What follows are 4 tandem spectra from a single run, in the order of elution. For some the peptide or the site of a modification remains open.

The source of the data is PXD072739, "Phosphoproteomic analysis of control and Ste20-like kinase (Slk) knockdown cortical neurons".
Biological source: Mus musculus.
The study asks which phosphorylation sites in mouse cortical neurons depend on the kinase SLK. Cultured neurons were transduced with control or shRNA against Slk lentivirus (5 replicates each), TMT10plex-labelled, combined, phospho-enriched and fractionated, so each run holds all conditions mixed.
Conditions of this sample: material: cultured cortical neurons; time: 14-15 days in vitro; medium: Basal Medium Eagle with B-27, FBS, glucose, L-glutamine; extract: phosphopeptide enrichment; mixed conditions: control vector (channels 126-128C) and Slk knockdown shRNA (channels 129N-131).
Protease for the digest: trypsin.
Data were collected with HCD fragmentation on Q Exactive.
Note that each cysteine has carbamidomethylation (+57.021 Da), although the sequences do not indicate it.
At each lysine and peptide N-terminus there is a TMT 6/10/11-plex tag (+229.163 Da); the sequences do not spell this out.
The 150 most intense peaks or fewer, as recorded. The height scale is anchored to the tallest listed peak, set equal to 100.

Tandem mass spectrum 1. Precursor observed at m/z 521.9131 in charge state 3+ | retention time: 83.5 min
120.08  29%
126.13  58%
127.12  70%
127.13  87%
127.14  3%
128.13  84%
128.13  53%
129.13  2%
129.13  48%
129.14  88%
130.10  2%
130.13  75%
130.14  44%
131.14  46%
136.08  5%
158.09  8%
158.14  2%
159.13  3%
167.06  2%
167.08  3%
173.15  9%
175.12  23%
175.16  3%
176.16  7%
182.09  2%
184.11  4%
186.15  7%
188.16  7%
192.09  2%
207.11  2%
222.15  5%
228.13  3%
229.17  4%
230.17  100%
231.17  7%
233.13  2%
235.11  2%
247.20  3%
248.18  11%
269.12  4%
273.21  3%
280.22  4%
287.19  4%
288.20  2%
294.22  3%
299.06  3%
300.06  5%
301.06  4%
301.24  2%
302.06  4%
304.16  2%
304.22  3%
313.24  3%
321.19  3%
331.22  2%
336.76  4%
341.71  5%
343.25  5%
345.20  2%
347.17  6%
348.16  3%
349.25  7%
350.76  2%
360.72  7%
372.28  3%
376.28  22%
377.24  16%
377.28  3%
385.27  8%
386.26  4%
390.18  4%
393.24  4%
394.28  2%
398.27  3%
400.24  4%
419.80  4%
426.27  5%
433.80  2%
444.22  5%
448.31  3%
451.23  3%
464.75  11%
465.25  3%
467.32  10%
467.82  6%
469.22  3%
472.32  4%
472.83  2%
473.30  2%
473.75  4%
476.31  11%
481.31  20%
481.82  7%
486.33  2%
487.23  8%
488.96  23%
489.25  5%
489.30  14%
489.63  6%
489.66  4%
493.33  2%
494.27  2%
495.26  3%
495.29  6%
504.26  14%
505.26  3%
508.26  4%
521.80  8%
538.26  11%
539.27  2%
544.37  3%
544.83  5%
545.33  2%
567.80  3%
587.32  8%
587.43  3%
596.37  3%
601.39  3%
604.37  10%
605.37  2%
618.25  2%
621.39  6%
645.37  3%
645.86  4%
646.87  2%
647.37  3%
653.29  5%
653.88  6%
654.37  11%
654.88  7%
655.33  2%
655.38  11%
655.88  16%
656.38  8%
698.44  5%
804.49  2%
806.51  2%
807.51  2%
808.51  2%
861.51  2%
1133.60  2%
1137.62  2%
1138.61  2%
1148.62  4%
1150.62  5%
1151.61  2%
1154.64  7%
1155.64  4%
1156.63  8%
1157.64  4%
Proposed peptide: GRLGS(ph)MDSFER
Reliability: secure, 99%
Share of listed intensity explained: 60%
Protein's organism: Mus musculus
Order not fixed by the main ion series: L3-M6
Ion assignments: 175.12 -> y1+, 304.16 -> y2+, 451.23 -> y3+, 538.26 -> y4+, 653.29 -> y5+, 287.19 -> b1+, 222.15 -> b2++, 158.09 -> y1-NH3+, 426.27 -> b2-NH3+, 596.37 -> b4-NH3+, 341.71 -> b5-H3PO4++, 464.75 -> b7-H3PO4++, 508.26 -> b8-H3PO4++, 489.25 -> precursor-H3PO4+++, 120.08 -> immonium F, 230.17 -> tag ion, 126.13 -> reporter, 127.12 -> reporter, 127.13 -> reporter, 127.14 -> reporter, 128.13 -> reporter, 128.13 -> reporter, 129.13 -> reporter, 129.13 -> reporter, 129.14 -> reporter, 130.13 -> reporter, 130.14 -> reporter, 131.14 -> reporter, 231.17 -> tag ion isotope, 465.25 -> b7-H3PO4++ isotope, 539.27 -> y4+ isotope

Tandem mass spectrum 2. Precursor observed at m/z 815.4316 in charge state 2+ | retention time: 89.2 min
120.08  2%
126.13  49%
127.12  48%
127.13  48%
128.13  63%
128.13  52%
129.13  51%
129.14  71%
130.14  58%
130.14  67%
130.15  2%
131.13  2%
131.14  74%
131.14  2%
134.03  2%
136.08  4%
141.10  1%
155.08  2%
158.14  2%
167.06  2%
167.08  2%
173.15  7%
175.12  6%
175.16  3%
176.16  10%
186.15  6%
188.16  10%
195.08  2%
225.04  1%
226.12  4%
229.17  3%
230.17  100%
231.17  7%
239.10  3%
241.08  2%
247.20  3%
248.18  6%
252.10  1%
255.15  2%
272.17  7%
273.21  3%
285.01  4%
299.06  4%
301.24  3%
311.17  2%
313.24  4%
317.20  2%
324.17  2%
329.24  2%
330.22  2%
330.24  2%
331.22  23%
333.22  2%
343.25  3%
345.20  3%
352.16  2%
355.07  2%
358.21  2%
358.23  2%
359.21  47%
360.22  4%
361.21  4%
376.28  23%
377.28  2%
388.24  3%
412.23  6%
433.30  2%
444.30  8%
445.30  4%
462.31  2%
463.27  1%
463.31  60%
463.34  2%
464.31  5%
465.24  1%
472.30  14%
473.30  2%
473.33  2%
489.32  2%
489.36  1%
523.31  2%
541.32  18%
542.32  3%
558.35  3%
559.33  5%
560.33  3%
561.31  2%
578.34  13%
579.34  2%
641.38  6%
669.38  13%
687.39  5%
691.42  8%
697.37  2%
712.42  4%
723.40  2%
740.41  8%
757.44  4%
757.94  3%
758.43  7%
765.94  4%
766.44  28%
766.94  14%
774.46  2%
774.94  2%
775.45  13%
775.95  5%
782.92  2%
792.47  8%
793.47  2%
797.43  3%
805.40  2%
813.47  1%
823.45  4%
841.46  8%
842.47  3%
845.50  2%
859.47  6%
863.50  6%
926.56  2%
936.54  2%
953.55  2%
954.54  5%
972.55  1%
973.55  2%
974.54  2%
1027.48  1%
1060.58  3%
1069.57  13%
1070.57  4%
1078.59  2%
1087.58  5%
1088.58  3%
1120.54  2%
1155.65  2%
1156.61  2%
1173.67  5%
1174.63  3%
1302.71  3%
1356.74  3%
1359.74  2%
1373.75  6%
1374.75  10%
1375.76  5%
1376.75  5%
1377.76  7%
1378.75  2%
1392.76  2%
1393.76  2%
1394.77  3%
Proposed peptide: ELS(ph)QATIDSK
Reliability: uncertain, 55%
Next best: ELSQAT(ph)IDSK (uncertain, 40%)
Protein's organism: Mus musculus
Ion assignments (top candidate): 376.28 -> y1+, 463.31 -> y2+, 578.34 -> y3+, 691.42 -> y4+, 792.47 -> y5+, 863.50 -> y6+, 359.21 -> b1+, 472.30 -> b2+, 445.30 -> y2-H2O+, 560.33 -> y3-H2O+, 561.31 -> y3-NH3+, 774.46 -> y5-H2O+, 775.45 -> y5-NH3+, 845.50 -> y6-H2O+, 973.55 -> y7-H2O+, 974.54 -> y7-NH3+, 1060.58 -> y8-H3PO4+, 1173.67 -> y9-H3PO4+, 541.32 -> b3-H3PO4+, 669.38 -> b4-H3PO4+, 740.41 -> b5-H3PO4+, 841.46 -> b6-H3PO4+, 954.54 -> b7-H3PO4+, 1069.57 -> b8-H3PO4+, 1156.61 -> b9-H3PO4+, 331.22 -> a1+, 444.30 -> a2+, 766.44 -> precursor-H3PO4++, 230.17 -> tag ion, 126.13 -> reporter, 127.12 -> reporter, 127.13 -> reporter, 128.13 -> reporter, 128.13 -> reporter, 129.13 -> reporter, 129.14 -> reporter, 130.14 -> reporter, 130.14 -> reporter, 130.15 -> reporter, 131.13 -> reporter, 131.14 -> reporter, 131.14 -> reporter, 231.17 -> tag ion isotope, 360.22 -> b1+ isotope, 377.28 -> y1+ isotope, 464.31 -> y2+ isotope, 473.30 -> b2+ isotope, 542.32 -> b3-H3PO4+ isotope, 579.34 -> y3+ isotope, 766.94 -> precursor-H3PO4++ isotope, 793.47 -> y5+ isotope, 842.47 -> b6-H3PO4+ isotope, 1070.57 -> b8-H3PO4+ isotope

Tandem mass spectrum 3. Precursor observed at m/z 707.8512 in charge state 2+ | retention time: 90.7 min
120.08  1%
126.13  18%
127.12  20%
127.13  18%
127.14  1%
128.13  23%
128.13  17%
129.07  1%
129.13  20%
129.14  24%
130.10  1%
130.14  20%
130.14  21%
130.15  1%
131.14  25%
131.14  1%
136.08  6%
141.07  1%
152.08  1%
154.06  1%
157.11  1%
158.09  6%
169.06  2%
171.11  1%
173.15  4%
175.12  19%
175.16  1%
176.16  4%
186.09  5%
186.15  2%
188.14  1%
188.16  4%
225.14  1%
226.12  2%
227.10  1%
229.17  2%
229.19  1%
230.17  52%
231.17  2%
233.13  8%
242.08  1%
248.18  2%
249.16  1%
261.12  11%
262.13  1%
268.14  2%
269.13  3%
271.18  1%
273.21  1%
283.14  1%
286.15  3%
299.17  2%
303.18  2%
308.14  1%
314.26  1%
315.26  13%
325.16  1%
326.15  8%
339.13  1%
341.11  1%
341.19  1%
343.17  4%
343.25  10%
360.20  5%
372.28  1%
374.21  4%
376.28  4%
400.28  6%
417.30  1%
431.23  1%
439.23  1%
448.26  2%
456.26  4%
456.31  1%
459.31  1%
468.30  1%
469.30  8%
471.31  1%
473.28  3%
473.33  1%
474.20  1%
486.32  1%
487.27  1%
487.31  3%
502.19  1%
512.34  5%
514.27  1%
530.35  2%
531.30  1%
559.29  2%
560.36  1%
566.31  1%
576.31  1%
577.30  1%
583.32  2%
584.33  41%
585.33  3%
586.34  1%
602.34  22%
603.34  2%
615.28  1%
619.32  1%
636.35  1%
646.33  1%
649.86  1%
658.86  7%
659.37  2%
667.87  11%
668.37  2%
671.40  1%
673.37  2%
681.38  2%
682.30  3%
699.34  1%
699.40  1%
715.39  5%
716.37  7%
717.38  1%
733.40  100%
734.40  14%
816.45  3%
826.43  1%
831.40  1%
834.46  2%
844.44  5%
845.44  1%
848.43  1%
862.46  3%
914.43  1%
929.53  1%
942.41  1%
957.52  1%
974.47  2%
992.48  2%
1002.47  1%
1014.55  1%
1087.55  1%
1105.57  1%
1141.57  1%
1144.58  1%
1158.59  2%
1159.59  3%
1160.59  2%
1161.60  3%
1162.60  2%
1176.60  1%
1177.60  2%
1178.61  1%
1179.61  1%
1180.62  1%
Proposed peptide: IGS(ph)DPYLGQR
Reliability: secure, 99%
Share of listed intensity explained: 77%
Protein's organism: Mus musculus
Order not fixed by the main ion series: none
Ion assignments: 175.12 -> y1+, 303.18 -> y2+, 360.20 -> y3+, 473.28 -> y4+, 636.35 -> y5+, 733.40 -> y6+, 848.43 -> y7+, 343.25 -> b1+, 400.28 -> b2+, 682.30 -> b4+, 942.41 -> b6+, 157.11 -> y1-H2O+, 158.09 -> y1-NH3+, 286.15 -> y2-NH3+, 343.17 -> y3-NH3+, 456.26 -> y4-NH3+, 619.32 -> y5-NH3+, 716.37 -> y6-NH3+, 831.40 -> y7-NH3+, 974.47 -> y9-H3PO4+, 469.30 -> b3-H3PO4+, 584.33 -> b4-H3PO4+, 681.38 -> b5-H3PO4+, 844.44 -> b6-H3PO4+, 957.52 -> b7-H3PO4+, 1014.55 -> b8-H3PO4+, 315.26 -> a1+, 372.28 -> a2+, 914.43 -> a6+, 658.86 -> precursor-H3PO4++, 699.34 -> precursor-NH3++, 171.11 -> internal LG, 186.09 -> internal GQ, 233.13 -> internal PY-CO, 261.12 -> internal PY, 299.17 -> internal LGQ, 374.21 -> internal PYL, 431.23 -> internal PYLG, 559.29 -> internal PYLGQ, 136.08 -> immonium Y, 230.17 -> tag ion, 126.13 -> reporter, 127.12 -> reporter, 127.13 -> reporter, 127.14 -> reporter, 128.13 -> reporter, 128.13 -> reporter, 129.13 -> reporter, 129.14 -> reporter, 130.14 -> reporter, 130.14 -> reporter, 130.15 -> reporter, 131.14 -> reporter, 131.14 -> reporter, 231.17 -> tag ion isotope, 262.13 -> internal PY isotope, 585.33 -> b4-H3PO4+ isotope, 659.37 -> precursor-H3PO4++ isotope, 717.38 -> y6-NH3+ isotope, 734.40 -> y6+ isotope, 845.44 -> b6-H3PO4+ isotope

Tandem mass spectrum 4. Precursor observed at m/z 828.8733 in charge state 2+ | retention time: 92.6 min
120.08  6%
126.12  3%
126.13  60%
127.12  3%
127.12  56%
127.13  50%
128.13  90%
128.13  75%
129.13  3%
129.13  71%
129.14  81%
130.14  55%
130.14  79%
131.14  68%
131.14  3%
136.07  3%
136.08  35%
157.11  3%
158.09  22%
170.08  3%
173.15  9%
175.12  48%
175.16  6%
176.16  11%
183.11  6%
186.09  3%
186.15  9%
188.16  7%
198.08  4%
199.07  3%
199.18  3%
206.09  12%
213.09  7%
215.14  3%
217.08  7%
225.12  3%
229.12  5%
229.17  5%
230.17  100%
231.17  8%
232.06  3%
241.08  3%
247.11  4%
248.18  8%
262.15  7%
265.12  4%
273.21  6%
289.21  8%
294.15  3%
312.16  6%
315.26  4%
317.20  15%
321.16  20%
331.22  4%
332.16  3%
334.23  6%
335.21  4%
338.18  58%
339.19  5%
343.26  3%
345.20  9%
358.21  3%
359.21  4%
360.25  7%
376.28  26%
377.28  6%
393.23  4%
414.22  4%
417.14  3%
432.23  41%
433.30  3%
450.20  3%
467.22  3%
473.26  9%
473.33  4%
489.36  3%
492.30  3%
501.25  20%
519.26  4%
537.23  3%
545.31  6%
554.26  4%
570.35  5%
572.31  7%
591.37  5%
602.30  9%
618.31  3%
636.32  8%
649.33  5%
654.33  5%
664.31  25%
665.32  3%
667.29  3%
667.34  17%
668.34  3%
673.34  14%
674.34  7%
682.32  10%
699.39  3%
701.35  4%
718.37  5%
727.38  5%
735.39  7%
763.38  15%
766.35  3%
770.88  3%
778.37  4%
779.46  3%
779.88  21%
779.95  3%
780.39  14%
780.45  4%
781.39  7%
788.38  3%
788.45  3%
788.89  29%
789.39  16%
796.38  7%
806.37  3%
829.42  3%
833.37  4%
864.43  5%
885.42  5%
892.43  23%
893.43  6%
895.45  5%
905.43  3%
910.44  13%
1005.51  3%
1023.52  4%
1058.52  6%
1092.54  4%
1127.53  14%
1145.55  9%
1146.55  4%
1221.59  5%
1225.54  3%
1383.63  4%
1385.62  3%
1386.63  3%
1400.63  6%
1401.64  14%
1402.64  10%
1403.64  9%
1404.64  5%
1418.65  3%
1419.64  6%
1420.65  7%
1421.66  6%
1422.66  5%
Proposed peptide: SDS(ph)YVELSEYR
Reliability: secure, 99%
Share of listed intensity explained: 69%
Protein's organism: Mus musculus
Order not fixed by the main ion series: none
Ion assignments: 175.12 -> y1+, 338.18 -> y2+, 467.22 -> y3+, 554.26 -> y4+, 667.34 -> y5+, 796.38 -> y6+, 895.45 -> y7+, 1058.52 -> y8+, 317.20 -> b1+, 432.23 -> b2+, 157.11 -> y1-H2O+, 158.09 -> y1-NH3+, 321.16 -> y2-NH3+, 450.20 -> y3-NH3+, 537.23 -> y4-NH3+, 649.33 -> y5-H2O+, 778.37 -> y6-H2O+, 1127.53 -> y9-H3PO4+, 414.22 -> b2-H2O+, 501.25 -> b3-H3PO4+, 664.31 -> b4-H3PO4+, 763.38 -> b5-H3PO4+, 892.43 -> b6-H3PO4+, 1005.51 -> b7-H3PO4+, 1092.54 -> b8-H3PO4+, 1221.59 -> b9-H3PO4+, 289.21 -> a1+, 779.88 -> precursor-H3PO4++, 199.07 -> internal SE-H2O, 217.08 -> internal SE, 229.12 -> internal VE, 136.08 -> immonium Y, 230.17 -> tag ion, 126.12 -> reporter, 126.13 -> reporter, 127.12 -> reporter, 127.12 -> reporter, 127.13 -> reporter, 128.13 -> reporter, 128.13 -> reporter, 129.13 -> reporter, 129.13 -> reporter, 129.14 -> reporter, 130.14 -> reporter, 130.14 -> reporter, 131.14 -> reporter, 131.14 -> reporter, 231.17 -> tag ion isotope, 339.19 -> y2+ isotope, 665.32 -> b4-H3PO4+ isotope, 668.34 -> y5+ isotope, 780.39 -> precursor-H3PO4++ isotope, 893.43 -> b6-H3PO4+ isotope